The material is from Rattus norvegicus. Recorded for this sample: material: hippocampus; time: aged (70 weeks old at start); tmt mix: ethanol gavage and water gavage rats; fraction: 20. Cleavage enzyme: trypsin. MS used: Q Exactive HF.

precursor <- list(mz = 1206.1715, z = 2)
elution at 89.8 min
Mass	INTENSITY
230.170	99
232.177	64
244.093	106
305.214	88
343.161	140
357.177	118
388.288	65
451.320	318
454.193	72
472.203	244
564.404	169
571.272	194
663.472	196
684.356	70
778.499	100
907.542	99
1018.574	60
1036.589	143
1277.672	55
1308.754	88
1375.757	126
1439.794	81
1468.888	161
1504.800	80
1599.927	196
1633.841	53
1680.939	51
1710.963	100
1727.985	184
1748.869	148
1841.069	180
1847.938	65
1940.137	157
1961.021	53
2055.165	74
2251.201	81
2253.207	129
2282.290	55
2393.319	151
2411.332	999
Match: [Acetyl]-SGGLDVLQMK[TMTpro]EEDVLK[TMTpro] (confidence 99%)
Modified residues: acetylation on the N-terminus, a TMTpro tag on K10 and a TMTpro tag on K16
Elemental formula: C93[13C]14H181N21[15N]4O34S
Explained intensity: 85%
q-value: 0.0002
Neutral mass: 2410.328 Da
Residues whose order the peaks leave open: none
Peak annotations:
244.09,b3
305.21,cleaved tag
343.16,int(GGLD)
357.18,b4
451.32,y1
454.19,b5-H2O
472.20,b5
564.40,y2
571.27,b6
663.47,y3
684.36,b7
778.50,y4
907.54,y5
1018.57,y6-H2O
1036.59,y6
1375.76,b10
1468.89,y7
1504.80,b11
1599.93,y8
1633.84,b12
1710.96,y9-NH3
1727.99,y9
1748.87,b13
1841.07,y10
1847.94,b14
1940.14,y11
1961.02,b15
2055.17,y12
2282.29,y15
2411.33,precursor